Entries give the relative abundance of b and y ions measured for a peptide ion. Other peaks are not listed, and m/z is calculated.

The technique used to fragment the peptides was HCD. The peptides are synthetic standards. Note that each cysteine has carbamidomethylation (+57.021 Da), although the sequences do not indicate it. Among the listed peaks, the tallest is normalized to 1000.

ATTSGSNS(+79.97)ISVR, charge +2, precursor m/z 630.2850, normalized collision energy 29
173.092: 470 "b2"
175.119: 430 "y1"
274.187: 130 "y2"
361.172: 120 "b4"
361.219: 1000 "y3"
474.303: 190 "y4"
493.719: 90 "y9^2"
544.243: 570 "y10^2"
594.766: 160 "y11^2"
842.377: 260 "y7"
899.398: 450 "y8"
986.430: 810 "y9"
1087.478: 410 "y10"

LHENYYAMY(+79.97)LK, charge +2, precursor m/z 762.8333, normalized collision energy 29
147.113: 130 "y1"
251.150: 940 "b2"
260.197: 110 "y2"
380.193: 310 "b3"
494.236: 80 "b4"
503.227: 230 "y3"
634.267: 190 "y4"
657.299: 80 "b5"
705.304: 260 "y5"
706.291: 1000 "y10^2"
820.362: 70 "b6"
868.367: 280 "y6"
891.400: 140 "b7"
1022.440: 110 "b8"
1031.431: 160 "y7"
1145.474: 370 "y8"
1265.470: 130 "b9"
1274.516: 530 "y9"
1378.554: 70 "b10"

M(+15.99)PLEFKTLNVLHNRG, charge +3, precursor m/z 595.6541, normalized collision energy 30
232.140: 10 "y2"
242.125: 120 "y4^2"
245.095: 100 "b2"
298.667: 90 "y5^2"
346.183: 100 "y3"
348.201: 40 "y6^2"
358.180: 130 "b3"
405.222: 60 "y7^2"
461.764: 40 "y8^2"
483.242: 460 "y4"
487.222: 30 "b4"
512.288: 120 "y9^2"
545.784: 20 "b9^2"
576.336: 90 "y10^2"
596.326: 1000 "y5"
649.870: 230 "y11^2"
695.395: 110 "y6"
714.391: 200 "y12^2"
770.933: 180 "y13^2"
809.438: 190 "y7"
819.460: 190 "y14^2"
922.522: 50 "y8"
1023.569: 70 "y9"
1298.733: 20 "y11"